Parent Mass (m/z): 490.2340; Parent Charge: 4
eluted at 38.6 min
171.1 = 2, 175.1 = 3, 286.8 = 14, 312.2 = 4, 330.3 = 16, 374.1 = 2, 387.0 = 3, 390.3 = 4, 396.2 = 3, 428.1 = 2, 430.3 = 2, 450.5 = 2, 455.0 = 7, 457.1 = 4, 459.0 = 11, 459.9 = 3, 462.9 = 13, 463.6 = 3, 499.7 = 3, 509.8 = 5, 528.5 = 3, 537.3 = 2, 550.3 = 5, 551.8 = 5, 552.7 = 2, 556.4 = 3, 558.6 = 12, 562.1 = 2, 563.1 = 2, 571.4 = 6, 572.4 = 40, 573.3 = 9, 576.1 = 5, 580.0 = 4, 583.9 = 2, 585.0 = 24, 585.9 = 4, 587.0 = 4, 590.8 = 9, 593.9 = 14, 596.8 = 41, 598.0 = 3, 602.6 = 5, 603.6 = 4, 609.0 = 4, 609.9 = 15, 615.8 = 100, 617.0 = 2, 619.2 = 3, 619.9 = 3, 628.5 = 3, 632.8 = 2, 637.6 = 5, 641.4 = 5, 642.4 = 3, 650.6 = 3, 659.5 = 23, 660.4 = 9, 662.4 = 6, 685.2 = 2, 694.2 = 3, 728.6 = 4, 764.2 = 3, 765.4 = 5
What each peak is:
171.1  b2
175.1  y1
286.8  y4++
312.2  y2
330.3  y5++
459.0  y8++
558.6  y15+++
572.4  y4
573.3  y4 isotope
585.0  b12-H2O++
593.9  b12++
596.8  y16+++
615.8  y17+++
659.5  y5
660.4  y5 isotope
First choice: LGNFAHDTGEGSISPYHR (prob. 99%)
Mods: none
Chemical formula: C85H124N26O28
Calculated mass: 1956.9078 Da
Cleavages seen: 9 of 17
Measured neutral mass: 1956.907 Da

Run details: Proteolytic enzyme: trypsin. Fragment m/z values are accurate only to about 0.5.